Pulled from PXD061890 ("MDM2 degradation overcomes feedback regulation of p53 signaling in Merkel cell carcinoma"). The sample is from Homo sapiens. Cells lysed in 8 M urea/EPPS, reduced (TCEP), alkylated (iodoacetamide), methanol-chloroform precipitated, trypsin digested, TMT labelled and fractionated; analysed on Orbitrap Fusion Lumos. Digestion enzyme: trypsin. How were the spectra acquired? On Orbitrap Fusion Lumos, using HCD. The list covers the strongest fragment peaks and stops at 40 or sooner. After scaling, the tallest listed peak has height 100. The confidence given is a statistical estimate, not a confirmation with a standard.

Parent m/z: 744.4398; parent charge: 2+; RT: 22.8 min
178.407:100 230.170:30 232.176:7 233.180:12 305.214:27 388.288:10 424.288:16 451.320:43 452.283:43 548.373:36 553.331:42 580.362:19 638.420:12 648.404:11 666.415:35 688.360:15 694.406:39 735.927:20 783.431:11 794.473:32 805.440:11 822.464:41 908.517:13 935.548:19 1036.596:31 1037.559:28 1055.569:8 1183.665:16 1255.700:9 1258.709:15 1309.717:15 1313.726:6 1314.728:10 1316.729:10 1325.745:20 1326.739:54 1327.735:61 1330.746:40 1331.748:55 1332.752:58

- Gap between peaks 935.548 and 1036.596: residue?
  The residue matching the gap of 101.048 is threonine (T), residue mass 101.048.

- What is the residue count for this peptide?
  It contains 7 residues.

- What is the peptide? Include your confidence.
  [TMTpro]-FTIQNEK[TMTpro] - very high

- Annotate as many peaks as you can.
  305.214: tag ion
424.288: a1
451.320: y1
452.283: b1
553.331: b2
580.362: y2
638.420: a3
648.404: b3-H2O
666.415: b3
694.406: y3
735.927: prec-NH3²⁺
794.473: b4
805.440: y4-NH3
822.464: y4
908.517: b5
935.548: y5
1036.596: y6
1037.559: b6